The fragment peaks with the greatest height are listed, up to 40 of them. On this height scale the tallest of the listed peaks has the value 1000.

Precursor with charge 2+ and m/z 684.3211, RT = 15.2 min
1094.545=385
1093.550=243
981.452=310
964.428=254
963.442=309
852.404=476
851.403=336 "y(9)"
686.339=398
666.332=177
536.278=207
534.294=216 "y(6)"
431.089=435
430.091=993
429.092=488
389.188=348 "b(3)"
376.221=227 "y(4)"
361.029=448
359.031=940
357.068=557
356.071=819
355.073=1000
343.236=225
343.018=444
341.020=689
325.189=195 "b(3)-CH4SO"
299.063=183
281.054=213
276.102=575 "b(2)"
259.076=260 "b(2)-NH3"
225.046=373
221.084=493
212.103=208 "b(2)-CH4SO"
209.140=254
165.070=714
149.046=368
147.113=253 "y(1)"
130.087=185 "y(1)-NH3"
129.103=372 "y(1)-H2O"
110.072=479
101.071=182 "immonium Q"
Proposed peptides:
1. M[Oxidation]QLQGEMSASAAK (0.90)
Modifications: oxidation on M1; Molecular formula: C54H94N16O21S2; Monoisotopic mass: 1366.6221 Da; Intensity explained: 21%; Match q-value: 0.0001; Organism: Saccharomyces cerevisiae; Measured neutral mass: 1366.628 Da; Residues whose order the peaks leave open: M1-Q2, G5-M7, S8-A9, S10-A12

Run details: The sample was taken from Saccharomyces cerevisiae. Recorded for this sample: material: mitochondria; genotype: fmp40 deletion; method: Orbitrap Exploris 480, DDA positive mode. The protein sample was treated with trypsin for digestion. Frag. method: HCD.